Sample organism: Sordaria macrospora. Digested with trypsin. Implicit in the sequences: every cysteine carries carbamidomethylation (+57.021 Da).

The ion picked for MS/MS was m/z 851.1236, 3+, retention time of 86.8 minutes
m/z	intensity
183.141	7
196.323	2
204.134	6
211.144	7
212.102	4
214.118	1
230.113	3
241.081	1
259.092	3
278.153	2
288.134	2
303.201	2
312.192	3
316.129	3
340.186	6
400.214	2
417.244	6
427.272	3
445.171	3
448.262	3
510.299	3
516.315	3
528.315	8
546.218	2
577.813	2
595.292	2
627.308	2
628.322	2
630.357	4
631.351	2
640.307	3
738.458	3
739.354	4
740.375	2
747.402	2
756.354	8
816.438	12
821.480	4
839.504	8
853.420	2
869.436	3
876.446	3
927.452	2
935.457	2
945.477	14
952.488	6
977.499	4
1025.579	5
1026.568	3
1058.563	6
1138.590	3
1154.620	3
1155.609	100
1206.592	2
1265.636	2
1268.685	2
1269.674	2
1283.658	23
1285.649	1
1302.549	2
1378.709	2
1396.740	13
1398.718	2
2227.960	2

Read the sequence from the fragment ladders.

Precursor: m/z 851.1236; charge: 3+; neutral mass: 2550.349 Da.

In the y series, reading runs from the C-terminus and begins at water plus a proton (19.018):
y2 204.134: +185.116 = tentatively G + K, order unknown
y3 303.201: +99.067 = V
y4 417.244: +114.043 = N
y5 516.315: +99.071 = V
y6 630.357: +114.042 = N
y7 816.438: +186.081 = W
y8 945.477: +129.039 = E
y9 1058.563: +113.086 = L/I
y10 1155.609: +97.046 = P
y11 1268.685: +113.076 = L/I
Remaining mass between the last y ion and MH+: 1282.67 = a gap, not read here

Beginning at a proton (1.007), read the b ions from the N-terminus:
b? 427.272: +426.265 = a gap, not read here
b? 528.315: +101.043 = T
b? 738.458: +210.143 = tentatively L/I + P, order unknown
b? 839.504: +101.046 = T
b? 1025.579: +186.075 = W
b? 1154.620: +129.041 = E
b? 1283.658: +129.038 = E
b? 1396.740: +113.082 = L/I

Sequence with mass gaps: <426.265>T<210.143>TWEELPLEWNVNV<185.116>. I and L are not distinguished.

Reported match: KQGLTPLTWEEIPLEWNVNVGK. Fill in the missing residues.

The gap of 426.265 is KQGL, calculated 426.259.
The gap of 210.143 is PL, calculated 210.137.
The gap of 185.116 is GK, calculated 185.116.
Calculated mass 2550.348 Da; observed 2550.349 Da.

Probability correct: 99%
Peak annotations: 204.134 (y2), 211.144 (int PL), 214.118 (int NV), 241.081 (int EE-H2O), 259.092 (int EE), 288.134 (int TW), 303.201 (y3), 312.192 (int LTP), 316.129 (int WE), 340.186 (int EIP), 400.214 (y4-NH3), 417.244 (y4), 427.272 (b4), 445.171 (int WEE), 510.299 (b5-H2O), 516.315 (y5), 528.315 (b5), 546.218 (int TWEE), 577.813 (b10++), 630.357 (y6), 640.307 (int PLEWN), 738.458 (b7), 747.402 (b13++), 756.354 (int PLTWEE), 816.438 (y7), 821.480 (b8-H2O), 839.504 (b8), 927.452 (y8-H2O), 945.477 (y8), 952.488 (b16-H2O++), 1025.579 (b9), 1058.563 (y9), 1138.590 (y10-NH3), 1154.620 (b10), 1155.609 (y10), 1265.636 (b11-H2O), 1268.685 (y11), 1283.658 (b11), 1396.740 (b12)